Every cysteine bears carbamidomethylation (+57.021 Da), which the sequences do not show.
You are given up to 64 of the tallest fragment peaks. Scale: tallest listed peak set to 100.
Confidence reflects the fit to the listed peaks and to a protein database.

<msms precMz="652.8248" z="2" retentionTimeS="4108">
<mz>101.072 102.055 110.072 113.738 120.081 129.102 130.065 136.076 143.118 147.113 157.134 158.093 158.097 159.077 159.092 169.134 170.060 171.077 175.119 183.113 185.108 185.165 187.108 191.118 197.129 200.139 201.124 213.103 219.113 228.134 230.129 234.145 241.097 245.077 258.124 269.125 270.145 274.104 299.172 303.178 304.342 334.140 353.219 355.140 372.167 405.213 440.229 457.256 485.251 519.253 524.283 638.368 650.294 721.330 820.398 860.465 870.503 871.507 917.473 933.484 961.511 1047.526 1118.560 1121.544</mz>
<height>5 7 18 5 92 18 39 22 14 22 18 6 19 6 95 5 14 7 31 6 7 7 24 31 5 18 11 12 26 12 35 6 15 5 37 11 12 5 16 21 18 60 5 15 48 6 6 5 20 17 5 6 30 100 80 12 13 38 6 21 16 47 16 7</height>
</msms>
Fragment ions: 175.119: y1 +R; 303.178: y2 +Q; 519.253: y4 +SE; 650.294: y5 +M; 721.330: y6 +A; 820.398: y7 +V; 933.484: y8 +L; 1047.526: y9 +N; 1118.560: y10 +A; 258.124: b2 +WA; 372.167: b3 +N; 485.251: b4 +L; 158.093: y1-NH3; 355.140: b3-NH3; 230.129: a2; 457.256: a4; 200.139: internal-NL-CO; 228.134: internal-NL; 299.172: internal-ANL; 101.072: immonium Q; 102.055: immonium E; 159.092: immonium W
Best hit: WANLVAMSEQR (secure, 99%)
Calculated mass: 1303.6343 Da
Cleavages seen: 9 of 10
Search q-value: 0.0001

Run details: Digest: trypsin. The measurements were made on Q Exactive.